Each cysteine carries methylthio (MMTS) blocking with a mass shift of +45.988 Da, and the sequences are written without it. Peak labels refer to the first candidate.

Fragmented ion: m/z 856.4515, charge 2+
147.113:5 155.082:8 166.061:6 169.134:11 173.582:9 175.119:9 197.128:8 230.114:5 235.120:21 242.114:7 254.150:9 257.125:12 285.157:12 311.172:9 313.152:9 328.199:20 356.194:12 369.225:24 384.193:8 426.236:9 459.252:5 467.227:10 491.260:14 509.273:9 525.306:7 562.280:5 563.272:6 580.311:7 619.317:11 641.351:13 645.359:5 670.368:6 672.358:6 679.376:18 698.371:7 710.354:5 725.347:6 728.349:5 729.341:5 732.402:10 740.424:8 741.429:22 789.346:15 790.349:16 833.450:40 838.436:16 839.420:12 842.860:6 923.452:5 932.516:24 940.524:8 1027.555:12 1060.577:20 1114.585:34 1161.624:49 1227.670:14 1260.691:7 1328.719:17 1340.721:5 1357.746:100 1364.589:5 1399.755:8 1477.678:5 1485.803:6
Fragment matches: b2 at 155.082, y1 at 175.119, int(SAA) at 230.114, b3 at 242.114, a4 at 285.157, b4 at 313.152, y3 at 369.225, b6-H2O at 467.227, b7-H2O at 580.311, y9 at 940.524, y10 at 1027.555, y11 at 1114.585, y12 at 1227.670, y13 at 1328.719, y14 at 1399.755
First choice: PGSAATISSSASNIVPPR (0.99)
Calculated monoisotopic mass: 1710.8901 Da
Intensity explained: 22%
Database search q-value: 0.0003
Taxon: Mus musculus
Order not fixed by the main ion series: P1-G2, S10-V15

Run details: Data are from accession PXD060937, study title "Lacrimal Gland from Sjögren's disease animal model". The sample is from Mus musculus. Sample details: material: lacrimal gland; strain: NOR/LtJ (NOD-derived); health: Sjögren's disease model (dry eye); time: 38 weeks of age; extract: urea lysate, S-Trap tryptic digest. Proteins were digested with trypsin. Mass spectrometer: Orbitrap Fusion ETD. Fragmentation method: HCD.